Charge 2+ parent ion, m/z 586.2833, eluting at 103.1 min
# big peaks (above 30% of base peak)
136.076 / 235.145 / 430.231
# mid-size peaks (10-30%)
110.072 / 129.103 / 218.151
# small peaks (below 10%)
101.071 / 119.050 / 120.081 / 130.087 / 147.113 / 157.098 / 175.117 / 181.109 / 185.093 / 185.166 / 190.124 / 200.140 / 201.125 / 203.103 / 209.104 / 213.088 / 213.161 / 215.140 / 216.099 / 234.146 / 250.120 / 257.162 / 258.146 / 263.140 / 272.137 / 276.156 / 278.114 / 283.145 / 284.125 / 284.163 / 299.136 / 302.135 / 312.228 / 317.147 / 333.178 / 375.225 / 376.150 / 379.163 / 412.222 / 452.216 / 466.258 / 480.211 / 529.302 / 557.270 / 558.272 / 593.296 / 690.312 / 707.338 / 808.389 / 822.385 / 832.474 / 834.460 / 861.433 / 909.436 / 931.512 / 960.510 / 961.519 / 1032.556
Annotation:
* 147.113 = y1 +K
* 218.151 = y2 +A
* 333.178 = y3 +D
* 430.231 = y4 +P
* 593.296 = y5 +Y
* 707.338 = y6 +N
* 808.389 = y7 +T
* 909.436 = y8 +T
* 263.140 = b2 +YV
* 129.103 = y1-H2O
* 130.087 = y1-NH3
* 200.140 = y2-H2O
* 201.125 = y2-NH3
* 412.222 = y4-H2O
* 690.312 = y6-NH3
* 235.145 = a2
* 185.093 = int(PD-CO)
* 203.103 = int(TT)
* 213.088 = int(PD)
* 216.099 = int(TN)
* 250.120 = int(NY-CO)
* 278.114 = int(NY)
* 284.125 = int(PDA)
* 299.136 = int(TTN-H2O)
* 317.147 = int(TTN)
* 376.150 = int(YPD)
* 379.163 = int(TNY)
* 480.211 = int(TTNY)
* 136.076 = immonium Y
Plausible peptides:
* YVTTNYPDAK [secure, 99%]
Formula: C53H78N12O18; Calculated monoisotopic mass: 1170.5557 Da; Precursor error: -3.1 ppm; Backbone bonds with an ion: 8 of 9; Neutral mass: 1170.552 Da

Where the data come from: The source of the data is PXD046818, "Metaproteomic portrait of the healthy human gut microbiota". Sample details: organism: human gut metagenome; material: feces; clinical group: healthy. Digestion: trypsin. The measurements used orbitrap as the mass spectrometer and HCD for fragmentation.